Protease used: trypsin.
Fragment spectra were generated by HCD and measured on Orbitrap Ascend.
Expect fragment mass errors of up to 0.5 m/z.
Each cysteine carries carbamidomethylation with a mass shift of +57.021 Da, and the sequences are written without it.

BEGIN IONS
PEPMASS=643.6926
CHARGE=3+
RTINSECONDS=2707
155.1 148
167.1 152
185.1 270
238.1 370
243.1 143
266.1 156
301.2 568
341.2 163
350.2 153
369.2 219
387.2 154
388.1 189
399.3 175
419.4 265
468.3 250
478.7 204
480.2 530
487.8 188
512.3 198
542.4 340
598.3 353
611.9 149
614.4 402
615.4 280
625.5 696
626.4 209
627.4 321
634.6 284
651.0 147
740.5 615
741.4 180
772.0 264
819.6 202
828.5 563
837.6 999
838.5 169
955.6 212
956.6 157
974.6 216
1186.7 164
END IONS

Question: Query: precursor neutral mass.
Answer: By the relation M = (m/z − 1.00728) × 3, M is 1928.056 Da.

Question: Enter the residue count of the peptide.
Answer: The peptide has 16 residues.

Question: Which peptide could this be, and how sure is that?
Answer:
* K[Label:13C(6)15N(2)]HLEINPDHPIVETLR[Label:13C(6)15N(4)] (near certain, 99%)

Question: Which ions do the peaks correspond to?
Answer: 185.1 [y1], 399.3 [y3], 627.4 [y5], 740.5 [y6], 837.6 [y7], 419.4 [y7²⁺], 974.6 [y8], 487.8 [y8²⁺], 1186.7 [y10], 651.0 [y11²⁺], 772.0 [y13²⁺], 828.5 [y14²⁺], 598.3 [y15³⁺], 387.2 [b3], 955.6 [b8], 468.3 [b12³⁺], 167.1 [y1-H2O], 369.2 [b3-H2O], 478.7 [b8²⁺ or y8-H2O²⁺], 819.6 [y14-H2O²⁺ or y7-H2O], 741.4 [y6 iso1], 838.5 [y7 iso1], 956.6 [b8 iso1]

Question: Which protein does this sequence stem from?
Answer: Heat shock protein HSP 90-beta (HSP90AB1, P08238), residues 624 to 639.